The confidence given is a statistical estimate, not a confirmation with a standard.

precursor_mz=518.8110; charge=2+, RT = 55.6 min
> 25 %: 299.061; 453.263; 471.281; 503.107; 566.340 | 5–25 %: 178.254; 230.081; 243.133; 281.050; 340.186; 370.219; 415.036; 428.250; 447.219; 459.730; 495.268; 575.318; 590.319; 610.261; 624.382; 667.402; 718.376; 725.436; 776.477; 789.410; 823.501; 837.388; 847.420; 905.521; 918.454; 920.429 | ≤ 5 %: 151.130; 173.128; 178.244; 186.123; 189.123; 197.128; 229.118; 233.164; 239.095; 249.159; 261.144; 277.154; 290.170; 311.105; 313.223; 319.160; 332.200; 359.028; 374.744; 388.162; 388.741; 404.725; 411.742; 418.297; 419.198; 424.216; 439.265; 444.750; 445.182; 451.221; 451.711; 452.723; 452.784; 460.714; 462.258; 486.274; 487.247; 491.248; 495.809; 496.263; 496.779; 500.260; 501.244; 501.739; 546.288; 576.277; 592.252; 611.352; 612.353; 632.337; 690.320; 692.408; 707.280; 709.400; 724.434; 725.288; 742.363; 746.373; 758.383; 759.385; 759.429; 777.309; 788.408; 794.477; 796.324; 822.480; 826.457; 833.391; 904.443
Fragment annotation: 186.12 (a2) | 197.13 (int. PV) | 243.13 (y2-H2O) | 261.14 (y2) | 332.20 (b6(2+)) | 340.19 (int. PLE) | 370.22 (b3) | 388.74 (b7(2+)) | 444.75 (b8-NH3(2+)) | 452.78 (y8-H2O(2+)) | 453.26 (b8(2+)) | 471.28 (y4) | 566.34 (b5) | 667.40 (y6) | 776.48 (b7) | 823.50 (y7) | 905.52 (b8)
Shortlist:
  NVRPVPLEL	confident
Theoretical neutral mass: 1035.6077 Da
Precursor error: -0.2 ppm
Source protein: U5 small nuclear ribonucleoprotein 200 kDa helicase (SNRNP200, O75643)

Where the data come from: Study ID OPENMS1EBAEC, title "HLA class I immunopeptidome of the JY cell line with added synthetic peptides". Sample origin: Homo sapiens. Sample conditions: strain: JY cell line. Digestion enzyme: none used. Fragmented using CID.